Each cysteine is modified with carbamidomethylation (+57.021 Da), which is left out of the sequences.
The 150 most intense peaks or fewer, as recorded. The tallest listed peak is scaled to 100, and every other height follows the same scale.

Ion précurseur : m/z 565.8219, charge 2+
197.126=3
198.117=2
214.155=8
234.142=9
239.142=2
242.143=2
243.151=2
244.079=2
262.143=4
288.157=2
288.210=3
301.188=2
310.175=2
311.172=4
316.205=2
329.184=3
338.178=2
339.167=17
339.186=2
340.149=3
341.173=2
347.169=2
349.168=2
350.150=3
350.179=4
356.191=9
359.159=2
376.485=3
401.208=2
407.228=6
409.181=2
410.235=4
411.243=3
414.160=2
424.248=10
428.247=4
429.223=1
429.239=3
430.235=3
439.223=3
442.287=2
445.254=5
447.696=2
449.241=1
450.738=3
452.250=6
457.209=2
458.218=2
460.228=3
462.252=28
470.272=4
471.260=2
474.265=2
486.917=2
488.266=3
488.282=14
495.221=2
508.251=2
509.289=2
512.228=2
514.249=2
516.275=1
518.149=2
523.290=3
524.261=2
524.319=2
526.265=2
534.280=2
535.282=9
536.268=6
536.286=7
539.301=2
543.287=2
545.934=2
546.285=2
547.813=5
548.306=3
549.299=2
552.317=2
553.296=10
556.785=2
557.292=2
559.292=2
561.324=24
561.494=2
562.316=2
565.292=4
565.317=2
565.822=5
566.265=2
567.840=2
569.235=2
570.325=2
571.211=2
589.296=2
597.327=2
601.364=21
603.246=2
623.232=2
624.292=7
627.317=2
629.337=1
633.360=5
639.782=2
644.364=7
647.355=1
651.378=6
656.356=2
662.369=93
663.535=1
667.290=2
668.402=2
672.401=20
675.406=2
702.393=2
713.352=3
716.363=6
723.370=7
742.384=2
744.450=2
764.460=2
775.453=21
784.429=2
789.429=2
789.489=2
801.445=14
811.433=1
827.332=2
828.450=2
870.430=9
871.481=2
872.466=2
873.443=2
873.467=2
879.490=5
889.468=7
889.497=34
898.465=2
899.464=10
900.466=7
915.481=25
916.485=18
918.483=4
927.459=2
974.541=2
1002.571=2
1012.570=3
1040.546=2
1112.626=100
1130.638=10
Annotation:
y2 +SK: 234.14
y3 +D: 349.17
y4 +L: 462.25
y5 +V: 561.32
y6 +T: 662.37
y7 +I: 775.45
y8 +N: 889.50
y8^2: 445.25
y9 +I: 1002.57
b3 +QIN: 356.19
b5 +IT: 570.33
y6-H2O: 644.36
y8-H2O: 871.48
y8-NH3: 872.47
b3-H2O: 338.18
b3-NH3: 339.17
b4-NH3: 452.25
b5-H2O: 552.32
b5-NH3: 553.30
b6-H2O: 651.38
b7-H2O: 764.46
b8-H2O: 879.49
a2: 214.16
precursor^2: 565.82
precursor: 1130.64
internal NITV: 428.25
Peptide call: QINITVLDSK
Match confidence: 99%
Next best: -
Mods: none; Molecular formula: C49H87N13O17; Monoisotopic mass: 1129.6343 Da; Precursor mass error: -4.5 ppm; Matched intensity: 37%; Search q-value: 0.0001; Protein match: Protein SEY1 (SEY1, Q99287); Protein positions: 663-672; Observed mass: 1129.629 Da; Residues whose order the peaks leave open: S9-K10

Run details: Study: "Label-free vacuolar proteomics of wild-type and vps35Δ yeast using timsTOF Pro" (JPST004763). Organism of origin: Saccharomyces cerevisiae. Isolated vacuoles digested with the iST kit; label-free DDA-PASEF on a timsTOF Pro; searched against UniProt yeast with PEAKS Studio X at 1% FDR. Sample details: strain: BY4741; material: isolated vacuoles; genotype: vps35 deletion; time: stationary phase. The proteins underwent trypsin digestion. The data come from timsTOF Pro.